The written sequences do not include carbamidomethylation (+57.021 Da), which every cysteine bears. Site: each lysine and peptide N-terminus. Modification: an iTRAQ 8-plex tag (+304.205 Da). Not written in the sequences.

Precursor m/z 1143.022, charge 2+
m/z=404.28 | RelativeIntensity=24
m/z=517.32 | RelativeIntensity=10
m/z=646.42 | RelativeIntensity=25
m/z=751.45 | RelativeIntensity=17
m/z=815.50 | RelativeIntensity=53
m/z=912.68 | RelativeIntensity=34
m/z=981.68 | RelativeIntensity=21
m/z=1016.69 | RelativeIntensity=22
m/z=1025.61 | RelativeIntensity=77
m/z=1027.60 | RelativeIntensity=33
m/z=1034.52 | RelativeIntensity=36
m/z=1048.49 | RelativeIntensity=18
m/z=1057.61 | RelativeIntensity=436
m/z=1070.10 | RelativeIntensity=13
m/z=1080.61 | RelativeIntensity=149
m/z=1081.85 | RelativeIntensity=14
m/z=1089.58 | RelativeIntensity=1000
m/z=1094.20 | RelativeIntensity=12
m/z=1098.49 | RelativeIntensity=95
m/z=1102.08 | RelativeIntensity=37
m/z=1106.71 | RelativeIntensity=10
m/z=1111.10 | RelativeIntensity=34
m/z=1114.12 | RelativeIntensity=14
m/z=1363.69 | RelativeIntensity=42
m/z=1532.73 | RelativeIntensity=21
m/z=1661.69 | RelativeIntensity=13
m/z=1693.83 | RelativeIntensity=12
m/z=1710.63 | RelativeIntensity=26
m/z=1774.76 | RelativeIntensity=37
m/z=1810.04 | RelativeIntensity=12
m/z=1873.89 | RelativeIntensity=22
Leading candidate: VLESTM[Dioxidation]VCVDNSEYM[Oxidation]R (confidence 0.40) or other (confidence 0.60)
Measured neutral mass: 2284.029 Da
Ion assignments: [(404.28, "b1"), (517.32, "b2"), (646.42, "b3"), (815.50, "y6")]

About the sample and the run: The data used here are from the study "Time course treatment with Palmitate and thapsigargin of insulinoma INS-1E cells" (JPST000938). The sample was taken from Rattus rattus. Conditions of this sample: material: INS-1E insulinoma cells; strain: INS-1E. Digest: trypsin. Peptides were fragmented with CID and the spectra were recorded on LTQ Orbitrap Velos. Low-resolution MS/MS; allow 0.5 m/z on fragment masses.